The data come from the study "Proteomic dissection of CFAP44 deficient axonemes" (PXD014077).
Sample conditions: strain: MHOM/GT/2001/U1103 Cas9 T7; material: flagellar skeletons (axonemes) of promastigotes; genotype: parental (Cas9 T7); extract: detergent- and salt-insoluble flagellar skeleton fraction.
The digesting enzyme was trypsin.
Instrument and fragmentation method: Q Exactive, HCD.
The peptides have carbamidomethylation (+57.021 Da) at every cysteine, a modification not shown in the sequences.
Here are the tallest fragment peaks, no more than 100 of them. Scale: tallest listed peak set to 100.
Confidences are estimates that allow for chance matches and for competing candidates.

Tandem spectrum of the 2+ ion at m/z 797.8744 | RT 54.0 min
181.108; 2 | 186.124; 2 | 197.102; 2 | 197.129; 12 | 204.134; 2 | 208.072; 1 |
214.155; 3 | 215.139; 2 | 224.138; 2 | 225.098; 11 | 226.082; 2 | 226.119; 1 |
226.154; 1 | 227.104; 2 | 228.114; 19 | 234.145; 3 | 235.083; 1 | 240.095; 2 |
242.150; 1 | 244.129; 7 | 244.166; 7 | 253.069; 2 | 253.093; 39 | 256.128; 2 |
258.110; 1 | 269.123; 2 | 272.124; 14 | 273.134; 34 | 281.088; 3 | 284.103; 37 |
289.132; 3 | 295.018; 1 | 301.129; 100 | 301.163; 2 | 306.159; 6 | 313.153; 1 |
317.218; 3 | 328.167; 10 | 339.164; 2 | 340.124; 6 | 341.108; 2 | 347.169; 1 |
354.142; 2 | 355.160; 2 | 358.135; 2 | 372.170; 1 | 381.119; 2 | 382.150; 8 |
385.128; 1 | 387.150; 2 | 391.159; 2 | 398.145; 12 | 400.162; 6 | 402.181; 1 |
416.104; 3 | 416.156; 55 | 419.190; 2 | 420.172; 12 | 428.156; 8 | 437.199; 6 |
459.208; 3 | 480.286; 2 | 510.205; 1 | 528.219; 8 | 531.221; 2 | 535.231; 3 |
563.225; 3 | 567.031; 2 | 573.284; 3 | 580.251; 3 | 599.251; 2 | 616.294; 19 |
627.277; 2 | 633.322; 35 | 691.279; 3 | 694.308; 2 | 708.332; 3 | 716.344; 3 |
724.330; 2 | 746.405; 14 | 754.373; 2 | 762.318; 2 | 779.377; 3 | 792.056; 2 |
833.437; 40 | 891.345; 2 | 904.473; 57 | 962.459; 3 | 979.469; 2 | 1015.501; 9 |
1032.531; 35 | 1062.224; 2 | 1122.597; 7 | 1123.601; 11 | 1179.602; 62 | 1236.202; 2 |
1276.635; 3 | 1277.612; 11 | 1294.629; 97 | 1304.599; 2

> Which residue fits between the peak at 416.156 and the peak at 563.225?
For a gap of 147.069, the match is phenylalanine (F), with residue mass 147.068.

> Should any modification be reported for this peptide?
No, none.

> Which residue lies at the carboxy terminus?
It is arginine (R).

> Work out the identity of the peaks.
y2 +MR (306.159), y3 +M (437.199), y5 +PV (633.322), y6 +L (746.405), y7 +S (833.437), y8 +A (904.473), y9 +Q (1032.531), y10 +F (1179.602), y11 +D (1294.629), y12^2 +H (716.344), b2 +YH (301.129), b3 +D (416.156), b4 +F (563.225), b5 +Q (691.279), b6 +A (762.318), y2-17 (289.132), y3-18 (419.190), y3-17 (420.172), y5-17 (616.294), y9-17 (1015.501), b3-18 (398.145), a2 (273.134), a4 (535.231), PV internal (197.129), HD-28 internal (225.098), HD internal (253.093), PVM internal (328.167), FQA internal (347.169), DFQ internal (391.159), HDF internal (400.162), PVMM internal (459.208), HDFQ internal (528.219)

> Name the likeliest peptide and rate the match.
YHDFQASLPVMMR
Probability correct: 0.90

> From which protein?
AAA+ ATPase domain-containing protein (LMXM_13_1520, E9APH6), residues 915 to 927.

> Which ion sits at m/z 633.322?
m/z 633.322 is labelled y5, which refers to the last 5 residues (PVMMR), charge 1+.

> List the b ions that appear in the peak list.
b2, b3, b4, b5 and b6.

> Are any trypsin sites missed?
The peptide contains none.